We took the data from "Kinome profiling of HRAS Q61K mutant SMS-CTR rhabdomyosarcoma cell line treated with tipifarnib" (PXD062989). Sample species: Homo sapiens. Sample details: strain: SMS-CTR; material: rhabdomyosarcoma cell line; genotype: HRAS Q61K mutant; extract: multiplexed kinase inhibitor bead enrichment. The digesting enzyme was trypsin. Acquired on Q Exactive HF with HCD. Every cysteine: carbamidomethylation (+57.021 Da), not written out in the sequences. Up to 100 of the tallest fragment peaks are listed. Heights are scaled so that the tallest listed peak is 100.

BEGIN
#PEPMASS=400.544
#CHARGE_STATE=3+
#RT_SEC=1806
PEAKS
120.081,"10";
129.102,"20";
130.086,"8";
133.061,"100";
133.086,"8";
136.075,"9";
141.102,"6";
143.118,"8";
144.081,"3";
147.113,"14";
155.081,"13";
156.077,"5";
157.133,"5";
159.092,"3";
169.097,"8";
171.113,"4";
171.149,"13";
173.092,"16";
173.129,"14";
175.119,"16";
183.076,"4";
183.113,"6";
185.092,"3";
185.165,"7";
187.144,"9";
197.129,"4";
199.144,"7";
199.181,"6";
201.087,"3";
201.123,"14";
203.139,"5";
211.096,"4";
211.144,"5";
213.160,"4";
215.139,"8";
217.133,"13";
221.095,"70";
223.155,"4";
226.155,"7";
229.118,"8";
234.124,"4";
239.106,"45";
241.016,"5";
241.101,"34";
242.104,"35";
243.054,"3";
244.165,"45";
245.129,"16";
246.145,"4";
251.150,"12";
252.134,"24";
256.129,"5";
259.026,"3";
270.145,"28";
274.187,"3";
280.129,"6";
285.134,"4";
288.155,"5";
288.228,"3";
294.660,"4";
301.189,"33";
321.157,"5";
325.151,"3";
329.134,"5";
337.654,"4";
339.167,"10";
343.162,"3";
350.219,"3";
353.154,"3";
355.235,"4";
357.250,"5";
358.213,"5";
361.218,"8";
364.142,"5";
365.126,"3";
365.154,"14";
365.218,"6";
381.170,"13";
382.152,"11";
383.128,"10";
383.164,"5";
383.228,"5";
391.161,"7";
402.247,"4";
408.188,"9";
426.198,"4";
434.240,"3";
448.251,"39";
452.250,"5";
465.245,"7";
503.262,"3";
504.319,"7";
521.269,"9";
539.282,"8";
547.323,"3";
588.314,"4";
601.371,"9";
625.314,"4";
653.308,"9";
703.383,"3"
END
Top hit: LHVDMGVSSVR [90%]
Modifications: none; Elemental formula: C50H86N16O16S; Cleavages seen: 8 of 10; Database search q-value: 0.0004; Organism: Homo sapiens; Specificity: one end was not made by the enzyme
What each peak is: y1 175.119, a2 223.155, b2 251.150, y2 274.187, b3 350.219, y3 361.218, y4 448.251, b4 465.245, y5 547.323, a6 625.314, b6 653.308